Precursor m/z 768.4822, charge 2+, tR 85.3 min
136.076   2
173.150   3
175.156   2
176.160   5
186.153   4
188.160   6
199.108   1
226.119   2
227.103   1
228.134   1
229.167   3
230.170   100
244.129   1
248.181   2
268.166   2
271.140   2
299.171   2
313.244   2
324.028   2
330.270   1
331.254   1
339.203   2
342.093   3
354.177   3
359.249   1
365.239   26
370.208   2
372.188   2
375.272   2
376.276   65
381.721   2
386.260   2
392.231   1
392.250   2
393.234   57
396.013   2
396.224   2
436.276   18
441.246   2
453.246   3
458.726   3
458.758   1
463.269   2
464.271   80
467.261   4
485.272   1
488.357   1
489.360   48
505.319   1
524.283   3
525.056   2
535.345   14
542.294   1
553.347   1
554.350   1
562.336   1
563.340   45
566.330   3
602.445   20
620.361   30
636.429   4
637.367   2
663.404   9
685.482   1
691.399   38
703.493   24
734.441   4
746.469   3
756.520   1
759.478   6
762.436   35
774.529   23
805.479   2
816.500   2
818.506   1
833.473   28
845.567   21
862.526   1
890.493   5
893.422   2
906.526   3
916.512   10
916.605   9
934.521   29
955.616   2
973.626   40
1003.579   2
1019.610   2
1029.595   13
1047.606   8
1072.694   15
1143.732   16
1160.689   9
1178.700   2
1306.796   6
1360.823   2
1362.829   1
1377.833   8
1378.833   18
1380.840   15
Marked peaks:
m/z 376.276: y1
m/z 489.360: y2
m/z 602.445: y3
m/z 703.493: y4
m/z 774.529: y5
m/z 845.567: y6
m/z 916.605: y7
m/z 973.626: y8
m/z 1072.694: y9
m/z 1143.732: y10
m/z 393.234: b1
m/z 464.271: b2
m/z 563.340: b3
m/z 620.361: b4
m/z 691.399: b5
m/z 762.436: b6
m/z 833.473: b7
m/z 934.521: b8
m/z 1047.606: b9
m/z 1160.689: b10
m/z 359.249: y1-NH3
m/z 685.482: y4-H2O
m/z 756.520: y5-H2O
m/z 955.616: y8-H2O
m/z 916.512: b8-H2O
m/z 1029.595: b9-H2O
m/z 365.239: a1
m/z 436.276: a2
m/z 535.345: a3
m/z 663.404: a5
m/z 734.441: a6
m/z 805.479: a7
m/z 906.526: a8
m/z 1019.610: a9
m/z 759.478: parent-H2O 2+
m/z 226.119: int AAT-H2O
m/z 228.134: int AVG
m/z 244.129: int AAT
m/z 271.140: int GAAA
m/z 299.171: int AVGA
m/z 136.076: immonium Y
m/z 230.170: cleaved tag
Candidates:
#1 (+229.16)-YAVGAAATILK(+229.16)	almost certain, 99%
Precursor mass error: +0.6 ppm; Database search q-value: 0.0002; Neutral mass: 1534.950 Da; Order not fixed by the main ion series: none

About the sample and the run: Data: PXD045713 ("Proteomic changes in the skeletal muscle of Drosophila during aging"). The sample was taken from Drosophila melanogaster. Sample conditions: run type: fraction series; strain: w1118; material: thorax (skeletal muscle), male; mixed conditions: age 1 week and 8 weeks; fraction: 12. Peptides were produced with trypsin as the protease. Spectra were recorded on Orbitrap Fusion using HCD fragmentation.